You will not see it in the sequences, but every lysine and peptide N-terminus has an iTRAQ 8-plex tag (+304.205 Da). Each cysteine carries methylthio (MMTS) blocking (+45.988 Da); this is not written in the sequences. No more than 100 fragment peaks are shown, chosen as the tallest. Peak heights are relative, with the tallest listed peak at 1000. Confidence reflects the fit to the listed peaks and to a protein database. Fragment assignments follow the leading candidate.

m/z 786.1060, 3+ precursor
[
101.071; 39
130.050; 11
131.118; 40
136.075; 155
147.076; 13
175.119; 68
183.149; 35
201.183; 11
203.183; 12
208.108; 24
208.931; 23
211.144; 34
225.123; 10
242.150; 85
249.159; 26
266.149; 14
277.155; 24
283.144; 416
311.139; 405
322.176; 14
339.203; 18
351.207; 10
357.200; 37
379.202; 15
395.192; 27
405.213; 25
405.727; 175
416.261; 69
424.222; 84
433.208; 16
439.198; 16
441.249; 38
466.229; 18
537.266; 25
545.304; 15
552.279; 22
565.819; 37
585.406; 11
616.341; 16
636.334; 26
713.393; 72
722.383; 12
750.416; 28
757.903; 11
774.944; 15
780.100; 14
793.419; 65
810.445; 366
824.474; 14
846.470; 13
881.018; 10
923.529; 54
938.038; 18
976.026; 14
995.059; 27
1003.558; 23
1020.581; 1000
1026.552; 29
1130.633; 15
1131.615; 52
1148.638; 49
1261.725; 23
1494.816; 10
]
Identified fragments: y1 +R (175.119), y5 (585.406), y14 (1494.816), y18(2+) (976.026), b11(2+) (722.383), b12(2+) +A (757.903), prec-18(3+) (780.100), Q immonium (101.071)
Best hit: TWGGRPENVAAAQEALLLR (90%)
Calculated mass: 2355.2966 Da | Share of listed intensity explained: 4% | Backbone bonds with an ion: 6 of 18 | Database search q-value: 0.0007 | Measured neutral mass: 2355.296 Da

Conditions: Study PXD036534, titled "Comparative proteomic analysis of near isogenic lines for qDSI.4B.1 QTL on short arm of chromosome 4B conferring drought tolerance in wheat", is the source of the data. The sample analysed here came from Triticum aestivum. Conditions of this sample: strain: near-isogenic line pair qDSI.4B.1-8; material: flag leaf; time: 7 days after anthesis; fraction: 8. Digestion of the proteins employed trypsin. MS instrument: Q Exactive HF.